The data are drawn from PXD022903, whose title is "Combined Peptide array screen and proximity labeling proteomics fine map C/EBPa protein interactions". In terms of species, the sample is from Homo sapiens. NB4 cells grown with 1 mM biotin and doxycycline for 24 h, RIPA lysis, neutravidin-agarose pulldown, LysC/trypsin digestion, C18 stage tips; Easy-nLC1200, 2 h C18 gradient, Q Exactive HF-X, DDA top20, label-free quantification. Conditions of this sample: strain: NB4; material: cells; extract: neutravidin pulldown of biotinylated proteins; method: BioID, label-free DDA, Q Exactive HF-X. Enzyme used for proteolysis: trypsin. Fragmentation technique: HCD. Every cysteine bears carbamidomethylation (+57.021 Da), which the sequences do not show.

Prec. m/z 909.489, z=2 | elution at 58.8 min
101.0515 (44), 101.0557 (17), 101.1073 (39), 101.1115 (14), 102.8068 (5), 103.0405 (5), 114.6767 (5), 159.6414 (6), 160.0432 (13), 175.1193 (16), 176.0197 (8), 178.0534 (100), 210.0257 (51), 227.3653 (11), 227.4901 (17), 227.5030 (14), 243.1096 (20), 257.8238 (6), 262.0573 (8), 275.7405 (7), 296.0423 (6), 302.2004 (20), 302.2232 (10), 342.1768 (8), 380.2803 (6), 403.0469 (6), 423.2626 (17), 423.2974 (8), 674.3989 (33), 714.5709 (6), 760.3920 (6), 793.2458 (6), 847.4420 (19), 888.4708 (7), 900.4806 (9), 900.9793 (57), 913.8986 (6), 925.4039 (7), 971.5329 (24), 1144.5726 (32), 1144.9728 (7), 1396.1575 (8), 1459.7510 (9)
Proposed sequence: NQVSYVRPAEPAFLAR - fairly high, 90%
Theoretical neutral mass: 1816.9584 Da; Cleavages seen: 6 of 15; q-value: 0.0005
Peak assignments:
175.12 y1
243.11 b2
342.18 b3
674.40 y6
847.44 b7
900.48 precursor-H2O++
900.98 precursor-NH3++
971.53 y9
1144.57 b10
1459.75 b13